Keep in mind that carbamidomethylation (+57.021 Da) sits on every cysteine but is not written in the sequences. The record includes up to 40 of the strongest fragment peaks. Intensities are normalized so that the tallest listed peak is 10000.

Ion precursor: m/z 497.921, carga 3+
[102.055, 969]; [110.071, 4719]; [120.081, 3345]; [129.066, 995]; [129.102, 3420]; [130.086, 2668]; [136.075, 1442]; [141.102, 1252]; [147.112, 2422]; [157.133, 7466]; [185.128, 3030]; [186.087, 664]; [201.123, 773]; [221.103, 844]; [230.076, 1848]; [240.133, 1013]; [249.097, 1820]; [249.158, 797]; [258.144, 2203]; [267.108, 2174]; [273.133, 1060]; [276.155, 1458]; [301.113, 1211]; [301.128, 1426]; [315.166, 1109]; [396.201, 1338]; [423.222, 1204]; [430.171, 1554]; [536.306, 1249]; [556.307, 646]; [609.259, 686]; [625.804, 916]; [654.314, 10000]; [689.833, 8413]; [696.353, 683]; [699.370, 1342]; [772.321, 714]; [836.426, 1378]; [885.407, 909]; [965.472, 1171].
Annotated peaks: 147.112 (y1), 276.155 (y2), 423.222 (y3), 536.306 (y4), 699.370 (y5), 836.426 (y6), 965.472 (y7), 625.804 (y10²⁺), 654.314 (y11²⁺), 689.833 (y12²⁺), 185.128 (b2), 129.102 (y1-H2O), 130.086 (y1-NH3), 258.144 (y2-H2O), 157.133 (a2), 129.066 (int. AG), 186.087 (int. AGG), 230.076 (int. GGD), 249.097 (int. EH-H2O), 267.108 (int. EH), 273.133 (int. HY-CO), 301.113 (int. AGGD), 301.128 (int. HY), 430.171 (int. EHY), 102.055 (imm E), 110.071 (imm H), 120.081 (imm F), 136.075 (imm Y)
Best candidate: LAGGDIEHYLFEK
Confidence: 0.99
PTMs: none
Elemental formula: C69H102N16O21
Calculated mass: 1490.7405 Da
Explained intensity: 87%
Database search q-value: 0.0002
Taxon: Brugia malayi
Precursor neutral mass: 1490.741 Da

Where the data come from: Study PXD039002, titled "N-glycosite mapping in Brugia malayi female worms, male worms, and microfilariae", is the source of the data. Sample species: Brugia malayi. Conditions of this sample: material: whole worms; time: adult female; treatment: PNGase F deglycosylation in 18O water; extract: total tryptic peptides (no enrichment). Digestion enzyme: trypsin. Mass spectrometer Q Exactive, fragmentation HCD.